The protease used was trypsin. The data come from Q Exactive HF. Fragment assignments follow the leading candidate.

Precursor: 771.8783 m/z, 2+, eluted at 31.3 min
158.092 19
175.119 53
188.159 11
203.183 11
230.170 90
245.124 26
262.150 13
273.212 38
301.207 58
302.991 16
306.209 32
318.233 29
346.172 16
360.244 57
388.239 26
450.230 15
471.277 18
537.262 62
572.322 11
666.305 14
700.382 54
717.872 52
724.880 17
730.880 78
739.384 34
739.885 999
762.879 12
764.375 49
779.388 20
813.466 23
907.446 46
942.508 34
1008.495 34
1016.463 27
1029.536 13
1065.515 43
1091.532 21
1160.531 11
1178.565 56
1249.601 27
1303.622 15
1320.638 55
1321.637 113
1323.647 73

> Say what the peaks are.
175.119: y1 +R, 262.150: y2 +S, 450.230: y4 +ST, 537.262: y5 +S, 666.305: y6 +E, 779.388: y7 +L, 907.446: y8 +Q, 1008.495: y9 +T, 301.207: b1 +[TMT6plex]-A, 388.239: b2 +S, 764.375: b5 +M[Oxidation]TQ, 158.092: y1-NH3, 245.124: y2-NH3, 346.172: y3-NH3, 1091.532: y10-CH4SO, 1178.565: y11-CH4SO, 471.277: b3-CH4SO, 572.322: b4-CH4SO, 700.382: b5-CH4SO, 813.466: b6-CH4SO, 942.508: b7-CH4SO, 1029.536: b8-CH4SO, 273.212: a1, 360.244: a2, 739.885: prec-CH4SO++, 762.879: prec-H2O++, 230.170: tag ion

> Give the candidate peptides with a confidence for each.
  [TMT6plex]-ASM[Oxidation]TQLESSTSR	99%

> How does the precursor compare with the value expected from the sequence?
A theoretical m/z of 771.8852 puts the error at -8.9 ppm.

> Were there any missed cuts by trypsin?
No missed sites.

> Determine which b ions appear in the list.
b1, b2 and b5.

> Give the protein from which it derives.
Titin (TTN, A0A5F5PKC5), residues 34242 to 34253.